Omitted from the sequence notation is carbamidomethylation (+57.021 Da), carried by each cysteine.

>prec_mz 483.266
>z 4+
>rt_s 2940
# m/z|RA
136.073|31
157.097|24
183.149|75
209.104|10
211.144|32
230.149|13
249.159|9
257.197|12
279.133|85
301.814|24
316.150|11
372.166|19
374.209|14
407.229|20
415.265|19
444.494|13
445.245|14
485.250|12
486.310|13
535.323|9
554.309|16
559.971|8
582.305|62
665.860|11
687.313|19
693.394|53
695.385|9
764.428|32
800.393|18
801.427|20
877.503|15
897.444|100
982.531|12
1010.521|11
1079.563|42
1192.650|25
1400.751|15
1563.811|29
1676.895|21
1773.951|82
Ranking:
1. GVPLYAHISDLAGTKKPY: very high, 99%
Formula: C90H140N22O25 | Intensity explained: 73% | Neutral mass: 1929.035 Da | Specificity: one end was not made by the enzyme
What each peak is: 136.073 -> Y immonium; 157.097 -> b2; 183.149 -> internal-PL-CO; 209.104 -> internal-AH; 211.144 -> internal-PL; 230.149 -> internal-TK; 257.197 -> internal-KK; 279.133 -> y2; 316.150 -> internal-ISD; 372.166 -> internal-YAH; 374.209 -> y7-NH3++; 407.229 -> y3; 415.265 -> internal-GTKK; 445.245 -> internal-PLYA; 485.250 -> internal-LYAH; 535.323 -> y4; 582.305 -> internal-PLYAH; 693.394 -> y6; 695.385 -> internal-PLYAHI; 764.428 -> y7; 1079.563 -> y10; 1192.650 -> y11; 1400.751 -> y13; 1563.811 -> y14; 1676.895 -> y15; 1773.951 -> y16

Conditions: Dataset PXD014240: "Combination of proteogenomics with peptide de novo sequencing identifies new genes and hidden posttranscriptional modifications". The origin of the sample is Sordaria macrospora. Conditions of this sample: strain: R19027 (wild type); genotype: wild type; genome: PRJNA391581; material: mycelium; time: 7 days; medium: BMM liquid medium; method: trypsin digestion, pH 8. Proteolytic enzyme: trypsin.